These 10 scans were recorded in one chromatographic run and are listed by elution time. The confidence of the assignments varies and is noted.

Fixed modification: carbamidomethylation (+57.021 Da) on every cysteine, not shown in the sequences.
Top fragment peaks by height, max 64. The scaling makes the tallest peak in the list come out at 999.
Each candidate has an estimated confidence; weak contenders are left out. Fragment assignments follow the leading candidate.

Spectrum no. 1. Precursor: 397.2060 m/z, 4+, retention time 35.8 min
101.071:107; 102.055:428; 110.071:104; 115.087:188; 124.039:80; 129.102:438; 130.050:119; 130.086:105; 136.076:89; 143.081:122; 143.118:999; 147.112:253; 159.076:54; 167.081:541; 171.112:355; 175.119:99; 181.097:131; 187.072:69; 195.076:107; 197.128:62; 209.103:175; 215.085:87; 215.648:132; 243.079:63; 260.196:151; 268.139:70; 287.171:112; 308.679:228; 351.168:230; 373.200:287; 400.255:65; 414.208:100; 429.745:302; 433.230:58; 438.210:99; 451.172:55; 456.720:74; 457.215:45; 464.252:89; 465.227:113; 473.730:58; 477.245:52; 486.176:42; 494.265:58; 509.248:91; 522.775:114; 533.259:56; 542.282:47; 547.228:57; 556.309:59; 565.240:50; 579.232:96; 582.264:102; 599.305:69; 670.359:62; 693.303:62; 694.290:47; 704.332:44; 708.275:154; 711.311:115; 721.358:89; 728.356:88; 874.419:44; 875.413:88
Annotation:
101.07	a1
102.06	imm. E
175.12	y1
215.65	y3^2
268.14	b2-NH3
308.68	y5^2
373.20	y6^2
414.21	b3
429.75	y7^2
494.27	y8^2
522.78	y9^2
582.26	b5-NH3
711.31	b6-NH3
Candidate: QREQGEIEGEVRR (confidence 99%)
PTMs: none | Molecular formula: C63H108N24O24 | Matched intensity: 25% | Cleavages seen: 8 of 12

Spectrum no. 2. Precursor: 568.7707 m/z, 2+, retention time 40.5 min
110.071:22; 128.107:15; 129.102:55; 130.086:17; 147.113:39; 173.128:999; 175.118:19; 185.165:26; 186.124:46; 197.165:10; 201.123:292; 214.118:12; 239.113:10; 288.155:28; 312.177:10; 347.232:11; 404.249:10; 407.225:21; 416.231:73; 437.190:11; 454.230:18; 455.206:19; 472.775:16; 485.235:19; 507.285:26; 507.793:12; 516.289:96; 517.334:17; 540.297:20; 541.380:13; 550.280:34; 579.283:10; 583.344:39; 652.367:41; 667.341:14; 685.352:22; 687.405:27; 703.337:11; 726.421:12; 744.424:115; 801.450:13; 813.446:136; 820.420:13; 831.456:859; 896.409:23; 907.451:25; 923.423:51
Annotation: nothing assigned
Candidate: unknown

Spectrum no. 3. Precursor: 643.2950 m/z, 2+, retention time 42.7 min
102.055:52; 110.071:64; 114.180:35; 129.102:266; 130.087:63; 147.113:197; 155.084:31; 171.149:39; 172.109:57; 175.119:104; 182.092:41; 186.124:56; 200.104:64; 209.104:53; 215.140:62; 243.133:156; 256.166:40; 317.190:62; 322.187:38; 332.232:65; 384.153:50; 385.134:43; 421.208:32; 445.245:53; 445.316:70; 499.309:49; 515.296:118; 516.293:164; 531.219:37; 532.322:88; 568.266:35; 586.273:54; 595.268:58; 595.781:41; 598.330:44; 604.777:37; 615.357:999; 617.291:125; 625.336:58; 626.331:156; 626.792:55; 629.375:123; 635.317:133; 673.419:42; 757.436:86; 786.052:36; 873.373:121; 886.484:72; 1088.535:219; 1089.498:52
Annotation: nothing assigned
Candidate: unidentified

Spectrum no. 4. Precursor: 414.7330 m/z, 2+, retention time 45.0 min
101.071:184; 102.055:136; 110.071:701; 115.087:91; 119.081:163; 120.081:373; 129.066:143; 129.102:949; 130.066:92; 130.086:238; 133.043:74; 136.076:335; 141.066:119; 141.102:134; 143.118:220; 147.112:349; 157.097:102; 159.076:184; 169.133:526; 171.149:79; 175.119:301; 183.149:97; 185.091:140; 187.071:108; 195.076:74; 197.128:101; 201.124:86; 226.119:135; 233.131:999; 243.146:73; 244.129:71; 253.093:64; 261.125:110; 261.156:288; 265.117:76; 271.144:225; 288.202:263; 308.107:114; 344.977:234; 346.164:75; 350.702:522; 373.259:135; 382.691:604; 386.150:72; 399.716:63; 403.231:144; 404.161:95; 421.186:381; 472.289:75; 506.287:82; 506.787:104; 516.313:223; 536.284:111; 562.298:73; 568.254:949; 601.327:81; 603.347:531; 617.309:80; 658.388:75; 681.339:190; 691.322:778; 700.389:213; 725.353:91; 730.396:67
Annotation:
101.07	a2
102.06	imm. E
129.07	b2
175.12	y1
226.12	b3
350.70	y6^2
403.23	y3
516.31	y4
603.35	y5
Candidate: GAPSIVER (confidence 80%)

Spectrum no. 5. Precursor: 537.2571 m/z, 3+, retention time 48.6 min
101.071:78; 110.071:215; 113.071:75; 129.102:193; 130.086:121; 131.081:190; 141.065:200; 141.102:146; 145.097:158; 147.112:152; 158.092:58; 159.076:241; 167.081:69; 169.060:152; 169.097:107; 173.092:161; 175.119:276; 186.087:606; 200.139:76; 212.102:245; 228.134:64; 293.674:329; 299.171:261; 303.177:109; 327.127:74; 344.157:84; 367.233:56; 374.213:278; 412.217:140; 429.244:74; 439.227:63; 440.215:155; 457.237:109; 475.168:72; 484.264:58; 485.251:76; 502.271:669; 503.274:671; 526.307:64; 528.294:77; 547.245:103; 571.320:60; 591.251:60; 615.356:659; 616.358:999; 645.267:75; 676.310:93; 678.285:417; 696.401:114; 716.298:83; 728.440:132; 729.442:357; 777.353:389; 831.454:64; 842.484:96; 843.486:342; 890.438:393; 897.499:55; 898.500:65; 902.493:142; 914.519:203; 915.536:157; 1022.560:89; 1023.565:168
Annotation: nothing assigned
Candidate: none found
Several fragments fit a peptide of similar m/z: GTANLIQAQR (2+), giving b2 159.08, y1 175.12, y2 303.18, b4 344.16, y3 374.21, b5 457.24, y4 502.27, y5 615.36, y6 728.44, y7 842.48

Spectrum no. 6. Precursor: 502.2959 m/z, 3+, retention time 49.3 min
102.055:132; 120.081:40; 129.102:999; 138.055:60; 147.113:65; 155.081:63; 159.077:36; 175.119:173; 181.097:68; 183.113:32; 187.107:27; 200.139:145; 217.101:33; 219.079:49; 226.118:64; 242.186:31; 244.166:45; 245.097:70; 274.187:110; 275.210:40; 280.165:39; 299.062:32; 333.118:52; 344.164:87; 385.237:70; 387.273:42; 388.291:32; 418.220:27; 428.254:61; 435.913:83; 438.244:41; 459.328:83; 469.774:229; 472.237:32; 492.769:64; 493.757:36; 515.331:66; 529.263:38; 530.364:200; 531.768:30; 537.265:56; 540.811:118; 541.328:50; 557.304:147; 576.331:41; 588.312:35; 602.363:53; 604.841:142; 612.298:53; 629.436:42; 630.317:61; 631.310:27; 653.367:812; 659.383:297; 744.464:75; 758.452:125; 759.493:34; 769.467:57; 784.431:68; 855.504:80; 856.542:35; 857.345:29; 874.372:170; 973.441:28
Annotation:
102.06	imm. E
175.12	y1
183.11	b2-NH3
200.14	b2
226.12	internal-PGA
280.17	b3-NH3
385.24	y6^2
435.91	y12^3
537.27	internal-PGAPVD
540.81	y9^2
576.33	y10^2
604.84	y11^2
653.37	y12^2
769.47	y6
Candidate: AKPGAPVDVEPLRR (confidence 85%)
PTMs: none | Molecular formula: C66H113N21O19 | Matched intensity: 31% | Cleavages seen: 6 of 13
Another precursor seems to contribute: KDDLGTEDVAALKK (3+), giving y1 147.11, y3 388.29, y4 459.33, b4 472.24, b5 529.26, y5 530.36, y6 629.44, y7 744.46, b8 874.37, b9 973.44

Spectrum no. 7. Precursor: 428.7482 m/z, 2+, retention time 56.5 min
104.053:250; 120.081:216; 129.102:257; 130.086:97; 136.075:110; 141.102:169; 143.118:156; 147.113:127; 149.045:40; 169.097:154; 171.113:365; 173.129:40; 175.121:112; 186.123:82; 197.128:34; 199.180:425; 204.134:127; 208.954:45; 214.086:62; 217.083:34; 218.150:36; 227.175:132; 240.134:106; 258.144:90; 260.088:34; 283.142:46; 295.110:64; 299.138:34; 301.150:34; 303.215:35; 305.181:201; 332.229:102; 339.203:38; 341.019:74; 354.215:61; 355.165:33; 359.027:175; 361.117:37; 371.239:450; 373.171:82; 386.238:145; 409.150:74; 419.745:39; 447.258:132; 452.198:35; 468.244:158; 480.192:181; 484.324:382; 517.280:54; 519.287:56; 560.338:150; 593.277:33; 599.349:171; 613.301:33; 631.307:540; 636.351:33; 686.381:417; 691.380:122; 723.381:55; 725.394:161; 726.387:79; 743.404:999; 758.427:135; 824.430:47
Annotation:
143.12	a2
171.11	b2
175.12	y1
197.13	internal-PV
240.13	b3-H2O
258.14	b3
260.09	internal-GSD
354.22	y3-NH3
355.17	b4-H2O
371.24	y3
373.17	b4
419.75	p-H2O^2
468.24	b5-H2O
484.32	y4
599.35	y5
686.38	y6
725.39	y7-H2O
743.40	y7
Candidate: LGSDLPVR (confidence 98%)
PTMs: none | Molecular formula: C37H65N11O12 | Matched intensity: 43% | Cleavages seen: 6 of 7
Another precursor seems to contribute: FM[+15.9949]NAIMLDGKK (3+), giving y1 147.11, b2 295.11, y3 332.23, y4 447.26, b4 480.19, y5 560.34, b5 593.28, y6 691.38

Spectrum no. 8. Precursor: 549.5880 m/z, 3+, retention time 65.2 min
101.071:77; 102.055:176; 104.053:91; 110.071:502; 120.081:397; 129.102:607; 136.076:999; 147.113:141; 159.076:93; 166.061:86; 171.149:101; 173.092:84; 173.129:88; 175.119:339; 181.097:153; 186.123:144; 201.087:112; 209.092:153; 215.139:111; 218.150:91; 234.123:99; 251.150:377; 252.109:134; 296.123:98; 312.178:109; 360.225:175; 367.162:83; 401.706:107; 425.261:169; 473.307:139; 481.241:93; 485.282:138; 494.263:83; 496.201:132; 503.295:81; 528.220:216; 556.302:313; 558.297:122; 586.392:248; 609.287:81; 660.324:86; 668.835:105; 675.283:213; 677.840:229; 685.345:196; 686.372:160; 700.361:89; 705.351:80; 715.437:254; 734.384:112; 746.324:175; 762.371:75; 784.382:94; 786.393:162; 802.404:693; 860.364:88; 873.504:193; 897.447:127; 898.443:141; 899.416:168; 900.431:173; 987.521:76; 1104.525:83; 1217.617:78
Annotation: nothing assigned
Candidate: no confident match
Several fragments fit a peptide of similar m/z: HNFEFANTEMLHR (3+), giving y1 175.12, b2 252.11, y2 312.18, y3 425.26, b4 528.22, y4 556.30, y5 685.35, b6 746.32, y6 786.39, b7 860.36, y7 900.43

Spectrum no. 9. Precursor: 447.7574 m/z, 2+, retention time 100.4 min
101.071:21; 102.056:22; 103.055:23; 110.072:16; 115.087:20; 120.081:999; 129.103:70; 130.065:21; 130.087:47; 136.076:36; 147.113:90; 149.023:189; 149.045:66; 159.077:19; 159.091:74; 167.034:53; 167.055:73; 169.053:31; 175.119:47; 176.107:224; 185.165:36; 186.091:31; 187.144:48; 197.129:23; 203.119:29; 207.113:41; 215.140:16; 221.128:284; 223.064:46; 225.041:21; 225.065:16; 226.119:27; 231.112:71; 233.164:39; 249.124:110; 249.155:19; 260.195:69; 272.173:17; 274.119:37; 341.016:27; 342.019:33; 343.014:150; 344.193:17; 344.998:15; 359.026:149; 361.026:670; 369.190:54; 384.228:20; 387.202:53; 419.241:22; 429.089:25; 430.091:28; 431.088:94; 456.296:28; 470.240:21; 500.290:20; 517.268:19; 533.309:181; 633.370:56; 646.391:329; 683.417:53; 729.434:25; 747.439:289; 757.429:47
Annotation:
120.08	imm. F
129.10	y1-H2O
130.09	y1-NH3
147.11	y1
159.09	imm. W
187.14	internal-TL-CO
197.13	internal-TL-H2O
215.14	internal-TL
221.13	a2
231.11	b2-H2O
249.12	b2
260.20	y2
274.12	internal-SW
344.19	b3-H2O
369.19	internal-LSW-H2O
387.20	internal-LSW
500.29	internal-LSWL
533.31	y4
646.39	y5
729.43	y6-H2O
747.44	y6
Candidate: FTLSWLK (confidence 85%)
PTMs: none | Molecular formula: C45H67N9O10 | Matched intensity: 52% | Cleavages seen: 5 of 6

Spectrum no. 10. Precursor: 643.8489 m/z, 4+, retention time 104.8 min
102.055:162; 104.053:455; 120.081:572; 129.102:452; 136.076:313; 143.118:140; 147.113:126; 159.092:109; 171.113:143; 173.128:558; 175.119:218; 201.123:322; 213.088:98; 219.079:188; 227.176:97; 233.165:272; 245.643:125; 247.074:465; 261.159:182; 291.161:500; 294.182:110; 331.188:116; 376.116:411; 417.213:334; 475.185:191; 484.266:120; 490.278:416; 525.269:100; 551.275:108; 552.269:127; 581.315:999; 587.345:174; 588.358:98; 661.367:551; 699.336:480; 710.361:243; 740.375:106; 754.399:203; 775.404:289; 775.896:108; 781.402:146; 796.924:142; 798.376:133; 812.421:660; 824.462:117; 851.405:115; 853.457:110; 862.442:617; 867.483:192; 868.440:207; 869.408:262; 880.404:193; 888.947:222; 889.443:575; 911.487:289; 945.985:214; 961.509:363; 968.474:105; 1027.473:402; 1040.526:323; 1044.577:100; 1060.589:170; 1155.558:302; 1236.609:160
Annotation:
102.06	imm. E
120.08	imm. F
129.10	y1-H2O
147.11	y1
159.09	imm. W
740.38	y14^2
754.40	b7
796.92	y15^2
824.46	b15^2
853.46	y16^2
867.48	b8
961.51	b18-NH3^2
1236.61	y12
Candidate: GRPISGWLILDKPVDFGSTEAVSK (confidence 90%)
PTMs: none | Molecular formula: C117H186N30O35 | Matched intensity: 17% | Cleavages seen: 7 of 23
Another precursor seems to contribute: MDEVIFEEFK (2+), giving b2 247.07, y2 294.18, b3 376.12, b4 475.19, y4 552.27, y5 699.34, y6 812.42, y7 911.49, y8 1040.53, y9 1155.56

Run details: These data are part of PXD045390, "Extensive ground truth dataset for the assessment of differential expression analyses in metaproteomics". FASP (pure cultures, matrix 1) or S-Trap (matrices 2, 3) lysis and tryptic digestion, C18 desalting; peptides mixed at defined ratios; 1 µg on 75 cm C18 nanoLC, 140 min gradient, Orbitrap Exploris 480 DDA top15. Proteolysis: trypsin. Acquisition: HCD on Orbitrap Exploris 480.